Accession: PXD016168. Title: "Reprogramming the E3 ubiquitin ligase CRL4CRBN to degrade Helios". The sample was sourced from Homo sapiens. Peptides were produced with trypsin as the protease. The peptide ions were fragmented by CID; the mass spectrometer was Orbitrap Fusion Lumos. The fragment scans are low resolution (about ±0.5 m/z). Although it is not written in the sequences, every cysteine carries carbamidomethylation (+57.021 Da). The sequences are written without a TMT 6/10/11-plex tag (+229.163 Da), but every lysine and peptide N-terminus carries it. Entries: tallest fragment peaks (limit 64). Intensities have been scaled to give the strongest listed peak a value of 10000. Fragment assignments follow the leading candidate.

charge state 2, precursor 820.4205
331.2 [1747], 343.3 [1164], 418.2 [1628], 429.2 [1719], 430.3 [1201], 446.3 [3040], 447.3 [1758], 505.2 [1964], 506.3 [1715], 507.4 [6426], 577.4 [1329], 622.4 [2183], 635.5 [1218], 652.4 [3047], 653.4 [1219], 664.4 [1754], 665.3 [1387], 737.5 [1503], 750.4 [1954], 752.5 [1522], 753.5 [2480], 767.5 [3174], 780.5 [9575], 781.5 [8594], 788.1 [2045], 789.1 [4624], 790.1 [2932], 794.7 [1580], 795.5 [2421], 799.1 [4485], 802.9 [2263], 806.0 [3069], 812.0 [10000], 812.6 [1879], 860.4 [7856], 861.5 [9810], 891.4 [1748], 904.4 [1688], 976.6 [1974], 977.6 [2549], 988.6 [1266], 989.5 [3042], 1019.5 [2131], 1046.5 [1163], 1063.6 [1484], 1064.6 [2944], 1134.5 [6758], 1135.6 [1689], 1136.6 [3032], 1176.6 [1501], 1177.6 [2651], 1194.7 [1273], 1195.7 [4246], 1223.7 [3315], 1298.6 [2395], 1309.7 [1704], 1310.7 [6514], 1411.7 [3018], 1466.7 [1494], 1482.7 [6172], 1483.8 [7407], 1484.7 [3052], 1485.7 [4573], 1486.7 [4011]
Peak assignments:
* 780.5 = b5
* 860.4 = y8
* 652.4 = b4
* 446.3 = y4
* 1177.6 = b9-17
* 976.6 = b7
* 505.2 = b3
* 664.4 = y6
* 331.2 = b1
* 429.2 = y4-17
* 1309.7 = y12
* 418.2 = b2
* 752.5 = a5
* 1176.6 = b9-18
* 1063.6 = b8
* 577.4 = y5
* 1194.7 = b9
* 988.6 = y9
* 653.4 = b4 isotope
* 1046.5 = b8-17
Candidate: TSSFQPVSMPSSR
P(correct): 99%
Other possibilities: none found
Mods: only the fixed ones | Molecular formula: C67[13C]4H115N18[15N]O23S | Error: +1.6 ppm | Matched intensity: 25% | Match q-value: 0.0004 | Species: Homo sapiens | Neutral mass: 1638.826 Da | Stretches of unproven order: P6-V7, P10-R13